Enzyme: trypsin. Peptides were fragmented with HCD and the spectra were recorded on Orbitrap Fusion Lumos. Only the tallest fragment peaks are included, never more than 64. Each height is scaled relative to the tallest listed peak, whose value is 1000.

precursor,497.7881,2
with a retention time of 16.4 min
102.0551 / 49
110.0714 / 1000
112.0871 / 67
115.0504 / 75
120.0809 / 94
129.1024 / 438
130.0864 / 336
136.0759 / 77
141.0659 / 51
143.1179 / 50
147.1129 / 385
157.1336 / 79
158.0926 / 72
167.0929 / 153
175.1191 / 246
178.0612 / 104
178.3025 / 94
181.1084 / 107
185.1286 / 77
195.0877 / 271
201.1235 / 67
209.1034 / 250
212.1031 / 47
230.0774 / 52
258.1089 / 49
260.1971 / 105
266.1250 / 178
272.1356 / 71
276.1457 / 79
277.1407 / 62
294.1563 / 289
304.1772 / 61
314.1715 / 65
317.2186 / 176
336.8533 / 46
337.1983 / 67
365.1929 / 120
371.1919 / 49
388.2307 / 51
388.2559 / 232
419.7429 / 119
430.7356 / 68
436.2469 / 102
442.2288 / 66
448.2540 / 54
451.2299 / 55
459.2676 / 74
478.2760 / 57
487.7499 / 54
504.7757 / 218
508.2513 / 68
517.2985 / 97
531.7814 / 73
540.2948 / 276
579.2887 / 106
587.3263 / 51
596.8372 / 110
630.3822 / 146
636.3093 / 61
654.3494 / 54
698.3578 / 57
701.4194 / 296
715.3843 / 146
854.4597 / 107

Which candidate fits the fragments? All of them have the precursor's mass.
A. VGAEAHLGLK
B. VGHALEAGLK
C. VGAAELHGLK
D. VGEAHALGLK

B, that is, VGHALEAGLK.

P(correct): 99%
Fragment ions: 147.1129 is y1 +K; 260.1971 is y2 +L; 317.2186 is y3 +G; 388.2559 is y4 +A; 517.2985 is y5 +E; 630.3822 is y6 +L; 701.4194 is y7 +A; 419.7429 is y8^2 +H; 448.2540 is y9^2 +G; 294.1563 is b3 +VGH; 365.1929 is b4 +A; 478.2760 is b5 +L; 130.0864 is y1-NH3; 276.1457 is b3-H2O; 129.1024 is a2; 337.1983 is a4; 157.1336 is AL-CO internal; 167.0929 is GH-CO internal; 181.1084 is HA-CO internal; 185.1286 is AL internal; 195.0877 is GH internal; 209.1034 is HA internal; 258.1089 is EAG internal; 266.1250 is GHA internal; 314.1715 is ALE internal; 371.1919 is LEAG internal; 451.2299 is HALE internal; 102.0551 is imm E; 110.0714 is imm H